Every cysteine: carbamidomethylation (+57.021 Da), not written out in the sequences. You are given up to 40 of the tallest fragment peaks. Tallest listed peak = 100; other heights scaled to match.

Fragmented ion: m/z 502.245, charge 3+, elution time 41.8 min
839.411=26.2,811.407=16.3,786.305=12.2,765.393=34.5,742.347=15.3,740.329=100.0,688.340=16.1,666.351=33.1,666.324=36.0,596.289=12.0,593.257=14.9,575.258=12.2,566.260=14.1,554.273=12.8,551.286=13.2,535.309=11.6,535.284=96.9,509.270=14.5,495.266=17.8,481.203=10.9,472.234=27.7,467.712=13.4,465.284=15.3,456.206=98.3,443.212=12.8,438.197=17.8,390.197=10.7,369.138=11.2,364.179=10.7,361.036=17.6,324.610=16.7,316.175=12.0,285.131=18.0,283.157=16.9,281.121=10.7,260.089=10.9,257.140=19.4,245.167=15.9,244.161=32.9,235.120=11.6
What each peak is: 740.329 [b7], 456.206 [int PVSGD], 535.284 [y5], 666.324 [y6], 765.393 [y7], 244.161 [y2], 839.411 [b8], 257.140 [a2], 285.131 [b2], 811.407 [a8], 364.179 [b3-H2O], 390.197 [y3-NH3]
Top hit: FHPVSGDVMGAYPK
Assignment confidence: 90%
Mods: none
Calculated mass: 1503.7180 Da
Intensity explained: 54%
Backbone bonds with an ion: 5 of 13
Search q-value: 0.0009
Source protein: Hemopexin (hpxb, A0A6P6JKY0)
Protein positions: 223-236
Neutral mass: 1503.713 Da
Residues whose order the peaks leave open: F1-H2, P3-D7, G10-Y12, P13-K14

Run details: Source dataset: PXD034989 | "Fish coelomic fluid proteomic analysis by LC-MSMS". Protease: trypsin. MS/MS acquired on timsTOF Pro.